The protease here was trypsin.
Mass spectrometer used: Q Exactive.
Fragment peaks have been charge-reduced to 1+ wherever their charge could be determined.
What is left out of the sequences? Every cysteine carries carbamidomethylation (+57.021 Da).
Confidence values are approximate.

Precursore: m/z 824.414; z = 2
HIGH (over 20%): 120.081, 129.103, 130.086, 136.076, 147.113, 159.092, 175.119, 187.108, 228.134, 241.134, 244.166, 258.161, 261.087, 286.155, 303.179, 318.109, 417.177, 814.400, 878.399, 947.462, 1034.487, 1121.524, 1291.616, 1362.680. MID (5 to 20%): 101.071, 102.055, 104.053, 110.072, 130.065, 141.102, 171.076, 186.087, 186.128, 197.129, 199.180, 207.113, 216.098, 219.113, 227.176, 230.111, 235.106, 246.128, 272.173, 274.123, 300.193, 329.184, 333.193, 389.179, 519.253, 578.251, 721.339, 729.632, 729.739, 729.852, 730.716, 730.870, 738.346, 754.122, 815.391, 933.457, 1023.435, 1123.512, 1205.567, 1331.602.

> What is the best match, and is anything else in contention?
WVAGLSSPMSLTDQR
Confidence: near certain
Other possibilities: -

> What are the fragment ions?
mz,ion
101.07,imm. Q
104.05,imm. M
159.09,imm. W
175.12,y1
228.13,internal-VAG
258.16,a2
286.16,b2
303.18,y2
329.18,internal-AGLS
519.25,y4
947.46,y8
1034.49,y9
1121.52,y10
1291.62,y12
1362.68,y13

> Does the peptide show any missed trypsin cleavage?
There are none.

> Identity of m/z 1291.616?
The peak at m/z 1291.616 is the ion y12, which here means the last 12 residues (GLSSPMSLTDQR), charge 1+.